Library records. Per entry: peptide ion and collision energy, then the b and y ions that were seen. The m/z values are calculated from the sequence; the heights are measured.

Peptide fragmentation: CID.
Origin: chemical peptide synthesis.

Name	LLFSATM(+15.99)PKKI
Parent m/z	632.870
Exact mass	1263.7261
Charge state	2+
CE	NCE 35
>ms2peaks
227.175	17 b2
260.197	16 y2
367.217	7 y6++
374.244	7 b3
388.292	3 y3
402.736	2 y7++
446.252	3 y8++
461.276	4 b4
485.345	27 y4
503.276	1 b9++
519.786	100 y9++
532.313	6 b5
567.323	24 b10++
576.328	45 y10++
633.361	1 b6
733.428	20 y6
780.396	9 b7
804.465	16 y7
877.449	1 b8
891.497	32 y8
1005.544	10 b9
1038.565	38 y9
1133.639	1 b10
1151.649	1 y10

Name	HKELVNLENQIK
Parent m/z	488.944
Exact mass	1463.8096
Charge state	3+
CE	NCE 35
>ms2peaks
147.113	5 y1
194.631	1 y3++
198.106	1 b3++
251.653	1 y4++
254.648	1 b4++
260.197	6 y2
266.161	3 b2
304.182	17 b5++
316.174	5 y5++
361.203	7 b6++
372.716	17 y6++
388.255	6 y3
395.204	24 b3
417.745	18 b7++
429.738	12 y7++
479.272	22 y8++
482.267	21 b8++
502.298	39 y4
508.288	6 b4
535.814	3 y9++
539.288	4 b9++
600.335	2 y10++
603.317	23 b10++
607.356	30 b5
631.341	100 y5
659.859	18 b11++
664.383	7 y11++
721.399	9 b6
744.425	47 y6
834.483	2 b7
858.468	32 y7
957.536	1 y8
963.526	1 b8
1077.569	1 b9
1199.663	1 y10
1205.627	1 b10

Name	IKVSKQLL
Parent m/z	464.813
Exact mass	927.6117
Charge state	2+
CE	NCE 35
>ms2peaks
132.102	1 y1
242.186	26 b2
245.186	5 y2
251.173	1 y4++
341.255	13 b3
342.724	4 b6++
344.224	2 y6++
373.245	11 y3
399.266	38 b7++
408.271	50 y7++
428.287	6 b4
501.340	5 y4
556.382	11 b5
588.372	27 y5
684.440	8 b6
687.440	100 y6
797.524	11 b7
815.535	6 y7

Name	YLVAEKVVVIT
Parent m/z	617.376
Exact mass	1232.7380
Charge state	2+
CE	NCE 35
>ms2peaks
233.150	24 y2
277.155	29 b2
332.218	10 y3
376.223	16 b3
394.250	1 y7++
402.237	1 b7++
429.768	1 y8++
431.286	4 y4
447.260	6 b4
451.771	4 b8++
479.303	4 y9++
501.305	42 b9++
530.355	3 y5
557.847	100 b10++
576.303	16 b5
658.450	8 y6
704.398	3 b6
787.492	11 y7
803.466	12 b7
858.529	33 y8
902.535	35 b8
957.598	40 y9
1001.603	86 b9
1070.682	1 y10
1114.687	9 b10

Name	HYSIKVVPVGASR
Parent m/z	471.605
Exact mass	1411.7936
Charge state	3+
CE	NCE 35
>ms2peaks
175.119	1 y1
194.584	1 b3++
245.143	1 y5++
251.126	1 b4++
262.151	1 y2
293.669	57 y6++
301.130	11 b2
315.174	1 b5++
333.188	1 y3
343.203	12 y7++
364.708	17 b6++
388.162	1 b3
390.210	25 y4
392.737	1 y8++
414.242	60 b7++
456.785	4 y9++
462.769	8 b8++
489.278	9 y5
501.246	6 b4
512.303	7 b9++
513.327	1 y10++
540.814	1 b10++
556.843	16 y11++
576.332	1 b11++
586.331	100 y6
619.848	1 b12++
629.341	14 b5
638.375	19 y12++
685.399	7 y7
728.409	7 b6
784.468	3 y8
827.477	21 b7
912.562	1 y9

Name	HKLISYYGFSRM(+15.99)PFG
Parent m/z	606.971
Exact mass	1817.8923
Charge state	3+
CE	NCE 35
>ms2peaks
190.126	1 b3++
223.108	4 y2
266.161	1 b2
290.184	1 b5++
312.152	1 y5++
320.160	15 y3
355.668	4 y6++
371.716	4 b6++
379.245	5 b3
429.202	11 y7++
453.248	23 b7++
457.713	7 y8++
467.196	13 y4
481.758	8 b8++
492.329	10 b4
539.245	21 y9++
555.293	55 b9++
579.361	18 b5
598.809	30 b10++
620.776	1 y10++
623.297	13 y5
664.292	3 y11++
676.859	21 b11++
710.329	37 y6
742.425	12 b6
750.377	100 b12++
777.376	3 y13++
841.424	3 y14++
857.397	12 y7
872.437	3 b14++
905.488	9 b7
914.419	33 y8
962.509	5 b8
1077.482	3 y9
1109.578	1 b9
1240.546	1 y10
1327.578	1 y11
1352.711	1 b11

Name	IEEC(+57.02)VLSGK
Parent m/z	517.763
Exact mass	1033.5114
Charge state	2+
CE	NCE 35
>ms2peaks
147.113	1 y1
202.629	1 y4++
204.134	4 y2
243.134	40 b2
252.163	1 y5++
291.166	25 y3
332.178	1 y6++
372.177	7 b3
396.700	3 y7++
404.250	13 y4
461.221	3 y8++
503.319	6 y5
532.207	2 b4
631.276	7 b5
663.349	21 y6
744.360	13 b6
792.392	100 y7
831.392	2 b7
888.413	1 b8
921.435	20 y8

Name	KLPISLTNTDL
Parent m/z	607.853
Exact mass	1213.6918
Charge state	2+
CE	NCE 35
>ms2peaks
242.186	21 b2
247.129	10 y2
270.181	1 b5++
339.239	1 b3
348.177	6 y3
377.247	1 b7++
434.269	1 b8++
452.323	56 b4
462.219	12 y4
484.792	7 b9++
539.355	12 b5
542.306	100 b10++
563.267	45 y5
652.439	59 b6
676.351	12 y6
753.487	25 b7
763.383	53 y7
867.530	14 b8
876.467	2 y8
968.578	29 b9
973.520	67 y9
1083.604	19 b10
1086.604	1 y10

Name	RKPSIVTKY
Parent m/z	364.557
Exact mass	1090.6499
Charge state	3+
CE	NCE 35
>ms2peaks
143.105	1 b2++
182.081	66 y1
191.632	2 b3++
206.116	1 y3++
235.148	4 b4++
255.650	12 y4++
285.203	16 b2
291.690	21 b5++
310.176	33 y2
312.192	11 y5++
341.224	9 b6++
355.708	6 y6++
391.748	12 b7++
404.234	8 y7++
411.224	44 y3
455.795	86 b8++
468.282	2 y8++
469.288	4 b4
510.292	100 y4
582.372	11 b5
623.376	6 y5
681.441	24 b6
710.408	2 y6
782.488	13 b7
807.461	1 y7

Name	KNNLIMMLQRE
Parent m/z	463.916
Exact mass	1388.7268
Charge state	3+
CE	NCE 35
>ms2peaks
148.060	10 y1
179.098	1 b3++
216.614	5 y3++
243.145	3 b2
273.156	19 y4++
292.182	21 b5++
304.162	15 y2
338.676	36 y5++
357.702	24 b6++
404.196	100 y6++
423.222	57 b7++
432.220	100 y3
470.272	35 b4
479.764	45 b8++
517.280	1 y8++
543.794	17 b9++
545.304	81 y4
574.302	1 y9++
583.356	84 b5
621.844	61 b10++
631.323	5 y10++
676.345	54 y5
714.397	51 b6
807.385	37 y6
845.437	24 b7
920.469	1 y7
958.521	2 b8